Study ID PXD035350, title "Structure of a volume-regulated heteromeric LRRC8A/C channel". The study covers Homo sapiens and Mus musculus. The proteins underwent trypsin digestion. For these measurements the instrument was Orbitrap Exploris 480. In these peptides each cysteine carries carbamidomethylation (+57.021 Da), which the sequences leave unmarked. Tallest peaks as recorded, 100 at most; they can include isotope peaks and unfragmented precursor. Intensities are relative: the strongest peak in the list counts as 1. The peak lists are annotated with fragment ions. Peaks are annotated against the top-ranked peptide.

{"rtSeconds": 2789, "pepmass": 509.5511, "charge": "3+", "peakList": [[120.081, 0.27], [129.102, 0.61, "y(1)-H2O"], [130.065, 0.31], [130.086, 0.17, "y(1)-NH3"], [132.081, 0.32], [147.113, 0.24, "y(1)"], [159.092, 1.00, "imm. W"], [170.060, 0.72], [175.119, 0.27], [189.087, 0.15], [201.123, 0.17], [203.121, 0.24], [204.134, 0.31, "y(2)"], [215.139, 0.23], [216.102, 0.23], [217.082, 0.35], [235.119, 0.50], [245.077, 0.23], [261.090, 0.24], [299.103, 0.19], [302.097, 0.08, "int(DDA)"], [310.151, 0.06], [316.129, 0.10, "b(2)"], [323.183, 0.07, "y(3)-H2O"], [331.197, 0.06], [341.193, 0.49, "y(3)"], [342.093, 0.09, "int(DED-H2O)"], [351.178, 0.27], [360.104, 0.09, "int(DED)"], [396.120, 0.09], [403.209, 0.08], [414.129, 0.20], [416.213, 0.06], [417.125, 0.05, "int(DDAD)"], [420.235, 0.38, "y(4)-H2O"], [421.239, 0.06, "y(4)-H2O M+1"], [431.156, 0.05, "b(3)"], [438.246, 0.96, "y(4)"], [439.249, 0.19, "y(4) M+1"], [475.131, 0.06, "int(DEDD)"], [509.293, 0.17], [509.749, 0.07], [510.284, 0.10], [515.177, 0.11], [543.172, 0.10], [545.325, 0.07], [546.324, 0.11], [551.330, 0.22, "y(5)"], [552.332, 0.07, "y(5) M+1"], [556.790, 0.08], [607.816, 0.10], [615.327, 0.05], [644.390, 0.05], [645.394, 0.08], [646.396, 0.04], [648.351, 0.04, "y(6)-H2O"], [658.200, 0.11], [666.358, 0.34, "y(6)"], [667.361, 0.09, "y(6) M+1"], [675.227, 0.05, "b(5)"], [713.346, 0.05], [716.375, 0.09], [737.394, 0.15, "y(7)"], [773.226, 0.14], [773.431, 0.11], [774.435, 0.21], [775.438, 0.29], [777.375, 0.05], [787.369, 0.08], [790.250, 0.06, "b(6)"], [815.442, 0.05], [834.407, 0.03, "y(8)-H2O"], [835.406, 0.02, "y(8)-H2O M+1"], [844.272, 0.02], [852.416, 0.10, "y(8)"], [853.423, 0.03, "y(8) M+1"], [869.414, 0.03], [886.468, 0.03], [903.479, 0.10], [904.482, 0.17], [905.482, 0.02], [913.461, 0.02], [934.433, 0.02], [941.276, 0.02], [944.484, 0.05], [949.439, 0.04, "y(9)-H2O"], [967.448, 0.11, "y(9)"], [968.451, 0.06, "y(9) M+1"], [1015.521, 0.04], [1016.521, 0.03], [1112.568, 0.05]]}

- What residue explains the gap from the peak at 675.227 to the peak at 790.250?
  It works out to 115.023, which fits aspartate (D) (residue mass 115.027).

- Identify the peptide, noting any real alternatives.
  {"WEDEDDADLPHGK": 0.99}

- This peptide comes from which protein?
  Protein arginine N-methyltransferase 3 (PRMT3, O60678, Homo sapiens), residues 33 to 45.

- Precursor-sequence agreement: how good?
  Since the calculated m/z is 509.5513, the error works out to -0.4 ppm.

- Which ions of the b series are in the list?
  b2, b3, b5 and b6.

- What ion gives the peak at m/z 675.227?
  m/z 675.227: b(5), the first 5 residues (WEDED), charge 1+.